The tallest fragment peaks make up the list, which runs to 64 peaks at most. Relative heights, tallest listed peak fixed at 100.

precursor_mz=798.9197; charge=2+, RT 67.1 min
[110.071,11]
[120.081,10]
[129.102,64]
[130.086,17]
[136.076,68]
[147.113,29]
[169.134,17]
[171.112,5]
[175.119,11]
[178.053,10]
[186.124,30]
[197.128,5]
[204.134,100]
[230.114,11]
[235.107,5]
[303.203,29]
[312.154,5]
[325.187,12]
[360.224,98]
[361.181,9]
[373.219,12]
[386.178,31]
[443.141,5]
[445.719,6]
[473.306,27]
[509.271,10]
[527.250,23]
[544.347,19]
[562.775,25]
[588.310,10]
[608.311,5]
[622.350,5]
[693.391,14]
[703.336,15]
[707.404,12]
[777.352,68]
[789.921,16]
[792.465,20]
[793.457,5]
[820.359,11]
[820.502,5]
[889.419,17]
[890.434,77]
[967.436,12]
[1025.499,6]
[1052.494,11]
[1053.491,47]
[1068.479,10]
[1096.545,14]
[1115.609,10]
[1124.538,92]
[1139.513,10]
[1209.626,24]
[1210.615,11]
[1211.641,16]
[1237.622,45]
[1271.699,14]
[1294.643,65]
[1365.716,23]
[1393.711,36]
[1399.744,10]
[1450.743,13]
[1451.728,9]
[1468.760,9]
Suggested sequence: RNDYLDIYAIGVGK
Estimated confidence: near certain
Formula: C72H113N19O22
Mass error: -3.7 ppm
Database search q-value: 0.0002
Order not fixed by the main ion series: R1-D3, Y4-D6
Ions assigned: 129.102 y1-H2O, 130.086 y1-NH3, 136.076 imm(Y), 147.113 y1, 171.112 internal IG, 186.124 y2-H2O, 204.134 y2, 235.107 internal YA, 303.203 y3, 360.224 y4, 386.178 b3, 445.719 b7^2, 473.306 y5, 527.250 b8^2, 544.347 y6, 562.775 b9^2, 707.404 y7, 777.352 b6, 789.921 precursor-H2O^2, 820.502 y8, 890.434 b7, 1025.499 a8, 1053.491 b8, 1096.545 a9, 1124.538 b9, 1209.626 a10, 1237.622 b10, 1294.643 b11, 1365.716 a12, 1393.711 b12, 1450.743 b13

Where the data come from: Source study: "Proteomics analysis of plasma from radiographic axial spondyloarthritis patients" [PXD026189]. The sample was obtained from Homo sapiens. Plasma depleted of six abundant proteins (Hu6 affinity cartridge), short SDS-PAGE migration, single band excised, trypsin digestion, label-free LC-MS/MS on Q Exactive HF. Sample details: material: depleted plasma; treatment: adalimumab; clinical group: axial spondyloarthritis, responder. Protein digestion was performed with trypsin. Source instrument: Q Exactive HF.